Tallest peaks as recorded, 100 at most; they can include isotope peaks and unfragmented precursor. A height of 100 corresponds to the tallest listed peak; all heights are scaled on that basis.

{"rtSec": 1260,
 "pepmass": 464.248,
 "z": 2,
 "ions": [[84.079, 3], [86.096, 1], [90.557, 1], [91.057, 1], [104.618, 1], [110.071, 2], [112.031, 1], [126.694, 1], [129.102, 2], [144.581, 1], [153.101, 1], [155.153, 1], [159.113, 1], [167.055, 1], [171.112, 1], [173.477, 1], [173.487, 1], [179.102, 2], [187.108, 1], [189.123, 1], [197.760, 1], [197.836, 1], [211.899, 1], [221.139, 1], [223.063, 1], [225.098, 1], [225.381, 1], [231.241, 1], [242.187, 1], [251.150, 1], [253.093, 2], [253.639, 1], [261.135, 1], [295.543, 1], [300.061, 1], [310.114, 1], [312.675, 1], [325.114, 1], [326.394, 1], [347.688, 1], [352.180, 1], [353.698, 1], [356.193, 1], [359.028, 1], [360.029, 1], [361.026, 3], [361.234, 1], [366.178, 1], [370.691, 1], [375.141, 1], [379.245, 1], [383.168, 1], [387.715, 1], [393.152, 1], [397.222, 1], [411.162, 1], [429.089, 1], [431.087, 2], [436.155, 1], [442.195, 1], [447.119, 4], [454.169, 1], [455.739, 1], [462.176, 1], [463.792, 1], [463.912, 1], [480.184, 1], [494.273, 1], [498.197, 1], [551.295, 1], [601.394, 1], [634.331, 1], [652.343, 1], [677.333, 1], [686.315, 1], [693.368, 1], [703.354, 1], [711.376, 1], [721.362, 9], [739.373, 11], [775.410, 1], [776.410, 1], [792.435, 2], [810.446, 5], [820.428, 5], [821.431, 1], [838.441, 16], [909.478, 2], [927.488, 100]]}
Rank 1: KLHDGTSVA (90%)
Modified residues: none
Formula: C39H66N12O14
Intensity explained: 79%
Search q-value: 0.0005
Protein: Uncharacterized aarF domain-containing protein kinase 5 (ADCK5, Q3MIX3)
Protein positions: 218-226
Measured neutral mass: 926.481 Da
Order not shown by the fragments: K1-L2
Annotated peaks: K-NH3 immonium at 84.079 | L/I immonium at 86.096 | H immonium at 110.071 | y(2)-H2O at 171.112 | y(2) at 189.123 | b(2) at 242.187 | int(HDG) at 310.114 | b(3)-H2O at 361.234 | int(LHD) at 366.178 | b(3) at 379.245 | int(HDGT) at 411.162 | p-NH3++ at 455.739 | b(4) at 494.273 | b(5) at 551.295 | b(6)-H2O at 634.331 | b(6) at 652.343 | y(7) at 686.315 | a(7) at 711.376 | b(7)-H2O at 721.362 | b(7) at 739.373 | a(8) at 810.446 | b(8)-H2O at 820.428 | b(8)-H2O isotope at 821.431 | b(8) at 838.441 | p at 927.488

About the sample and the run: Sample from Homo sapiens. Recorded for this sample: run type: fraction series; strain: SK-N-MC expressing HLA-A*02:01; material: cells; health: Ewing sarcoma; treatment: untreated; extract: HLA class I peptides (bb7.2 immunoprecipitation); fraction: 9. The peptides were analyzed without enzymatic digestion. The instrument was Orbitrap Fusion.